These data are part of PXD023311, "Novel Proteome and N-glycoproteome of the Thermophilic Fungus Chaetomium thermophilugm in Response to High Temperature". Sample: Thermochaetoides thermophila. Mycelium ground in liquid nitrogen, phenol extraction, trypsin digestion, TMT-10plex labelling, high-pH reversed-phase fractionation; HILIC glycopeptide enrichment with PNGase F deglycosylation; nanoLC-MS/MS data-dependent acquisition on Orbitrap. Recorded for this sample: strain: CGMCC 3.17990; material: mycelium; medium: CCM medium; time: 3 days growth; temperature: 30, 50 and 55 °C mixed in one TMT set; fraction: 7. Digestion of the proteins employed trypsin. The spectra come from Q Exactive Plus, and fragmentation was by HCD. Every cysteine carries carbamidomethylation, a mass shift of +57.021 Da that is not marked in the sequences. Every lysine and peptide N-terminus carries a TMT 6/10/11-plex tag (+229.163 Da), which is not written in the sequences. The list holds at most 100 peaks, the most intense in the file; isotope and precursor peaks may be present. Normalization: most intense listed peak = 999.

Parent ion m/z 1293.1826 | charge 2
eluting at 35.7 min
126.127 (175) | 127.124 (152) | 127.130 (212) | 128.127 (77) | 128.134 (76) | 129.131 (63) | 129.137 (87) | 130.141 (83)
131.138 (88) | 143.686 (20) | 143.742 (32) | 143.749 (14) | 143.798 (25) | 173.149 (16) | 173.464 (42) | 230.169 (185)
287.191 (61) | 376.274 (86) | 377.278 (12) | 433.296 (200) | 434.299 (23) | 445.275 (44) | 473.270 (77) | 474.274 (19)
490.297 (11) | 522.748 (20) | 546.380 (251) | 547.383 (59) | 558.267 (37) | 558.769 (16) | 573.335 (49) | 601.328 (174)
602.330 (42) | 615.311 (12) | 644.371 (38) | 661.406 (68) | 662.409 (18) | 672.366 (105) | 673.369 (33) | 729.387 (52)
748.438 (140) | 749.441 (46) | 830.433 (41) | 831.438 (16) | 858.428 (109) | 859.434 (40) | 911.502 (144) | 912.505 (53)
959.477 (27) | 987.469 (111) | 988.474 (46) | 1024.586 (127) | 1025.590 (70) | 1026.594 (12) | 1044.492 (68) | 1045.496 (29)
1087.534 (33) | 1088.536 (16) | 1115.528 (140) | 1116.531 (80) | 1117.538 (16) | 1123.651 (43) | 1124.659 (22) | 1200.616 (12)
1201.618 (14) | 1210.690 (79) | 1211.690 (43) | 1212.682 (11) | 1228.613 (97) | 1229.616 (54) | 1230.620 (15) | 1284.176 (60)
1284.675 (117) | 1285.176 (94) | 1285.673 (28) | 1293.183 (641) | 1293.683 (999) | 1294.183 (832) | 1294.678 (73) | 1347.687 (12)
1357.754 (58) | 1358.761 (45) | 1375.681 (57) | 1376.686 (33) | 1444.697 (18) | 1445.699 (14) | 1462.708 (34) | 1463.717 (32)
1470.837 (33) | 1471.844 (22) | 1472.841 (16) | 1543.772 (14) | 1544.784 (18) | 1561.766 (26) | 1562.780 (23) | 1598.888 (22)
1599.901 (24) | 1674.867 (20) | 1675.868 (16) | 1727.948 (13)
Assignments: 376.274: y1 | 433.296: y2 | 546.380: y3 | 661.406: y4 | 748.438: y5 | 911.502: y6 | 1024.586: y7 | 1123.651: y8 | 1210.690: y9 | 1357.754: y10 | 1470.837: y11 | 1598.888: y13 | 1727.948: y14 | 287.191: b1 | 473.270: b2 | 601.328: b3 | 672.366: b4 | 729.387: b5 | 858.428: b6 | 987.469: b7 | 1044.492: b8 | 1115.528: b9 | 1228.613: b10 | 1375.681: b11 | 1462.708: b12 | 1674.867: b14 | 1444.697: b12-H2O | 1543.772: b13-H2O | 445.275: a2 | 573.335: a3 | 644.371: a4 | 830.433: a6 | 959.477: a7 | 1087.534: a9 | 1200.616: a10 | 1347.687: a11 | 1284.176: p-H2O²⁺ | 1284.675: p-NH3²⁺ | 1293.183: p²⁺ | 230.169: whole tag | 126.127: reporter ion | 127.124: reporter ion | 127.130: reporter ion | 128.127: reporter ion | 128.134: reporter ion | 129.131: reporter ion | 129.137: reporter ion | 130.141: reporter ion | 131.138: reporter ion | 377.278: y1 isotope | 434.299: y2 isotope | 474.274: b2 isotope | 547.383: y3 isotope | 602.330: b3 isotope | 662.409: y4 isotope | 673.369: b4 isotope | 749.441: y5 isotope | 831.438: a6 isotope | 859.434: b6 isotope | 912.505: y6 isotope | 988.474: b7 isotope | 1025.590: y7 isotope | 1026.594: y7 2nd isotope | 1045.496: b8 isotope | 1088.536: a9 isotope | 1116.531: b9 isotope | 1117.538: b9 2nd isotope | 1124.659: y8 isotope | 1201.618: a10 isotope | 1211.690: y9 isotope | 1229.616: b10 isotope | 1230.620: b10 2nd isotope | 1285.176: p-NH3²⁺ isotope | 1285.673: p-NH3²⁺ 2nd isotope | 1293.683: p²⁺ isotope | 1294.183: p²⁺ 2nd isotope | 1294.678: p²⁺ 3rd isotope | 1358.761: y10 isotope | 1376.686: b11 isotope | 1445.699: b12-H2O isotope | 1463.717: b12 isotope | 1471.844: y11 isotope | 1472.841: y11 2nd isotope | 1544.784: b13-H2O isotope | 1599.901: y13 isotope | 1675.868: b14 isotope
Ranking:
1. GWQAGEEGALFSVLYSDIGK, confident, 99%
Mods: only the fixed ones | Theoretical neutral mass: 2584.3579 Da | Explained intensity: 96% | Bond coverage: 19 of 19 | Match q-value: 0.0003 | Precursor neutral mass: 2584.351 Da